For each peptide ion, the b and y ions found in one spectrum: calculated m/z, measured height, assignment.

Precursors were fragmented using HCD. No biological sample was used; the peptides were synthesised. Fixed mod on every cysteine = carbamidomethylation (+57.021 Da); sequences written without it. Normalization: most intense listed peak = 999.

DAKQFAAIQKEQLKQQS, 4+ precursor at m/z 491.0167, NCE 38
106.050	689	y1
187.071	270	b2
234.108	210	y2
315.166	360	b3
331.169	80	b6++
362.167	100	y3
434.245	130	y11+++
443.225	919	b4
490.262	460	y4
491.268	400	b13+++
494.775	170	y8++
558.804	190	y9++
590.293	999	b5
603.346	190	y5
615.346	120	y10++
650.865	220	y11++
661.330	270	b6
731.405	110	y6
732.367	140	b7
860.447	150	y7
988.542	210	y8

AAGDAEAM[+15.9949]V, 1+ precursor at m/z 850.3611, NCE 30
143.081	140	b2
200.103	70	b3
265.122	779	y2
315.130	819	b4
336.159	769	y3
386.167	529	b5
465.201	120	y4
515.210	999	b6
536.238	120	y5
586.247	809	b7
651.265	130	y6
708.287	80	y7
733.282	280	b8
779.324	20	y8

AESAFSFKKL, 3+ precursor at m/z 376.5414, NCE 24
132.102	130	y1
201.087	250	b2
260.197	80	y2
288.119	20	b3
311.700	110	y5++
385.234	280	y6++
388.292	40	y3
420.753	120	y7++
464.269	999	y8++
528.790	250	y9++
535.360	60	y4
622.392	370	y5
769.461	240	y6
840.498	40	y7

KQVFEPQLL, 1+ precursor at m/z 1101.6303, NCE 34
132.102	30	y1
257.161	200	b2
356.229	310	b3
373.245	50	y3
470.297	689	y4
503.298	200	b4
599.340	40	y5
632.340	999	b5
729.393	50	b6
746.408	50	y6
845.477	10	y7
857.452	100	b7
970.536	160	b8

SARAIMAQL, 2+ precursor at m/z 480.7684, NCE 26
132.102	320	y1
159.076	20	b2
250.153	10	b5++
260.160	140	y2
315.178	60	b3
315.673	90	b6++
331.198	40	y3
351.192	230	b7++
386.215	40	b4
415.221	60	b8++
462.238	20	y4
499.299	410	b5
630.339	939	b6
701.376	999	b7
802.460	40	y7
829.435	579	b8

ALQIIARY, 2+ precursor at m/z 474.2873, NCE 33
182.081	80	y1
185.128	270	b2
261.655	60	y4++
313.187	280	b3
338.182	90	y2
409.219	490	y3
426.271	60	b4
522.303	859	y4
635.388	999	y5
763.446	879	y6
766.493	20	b7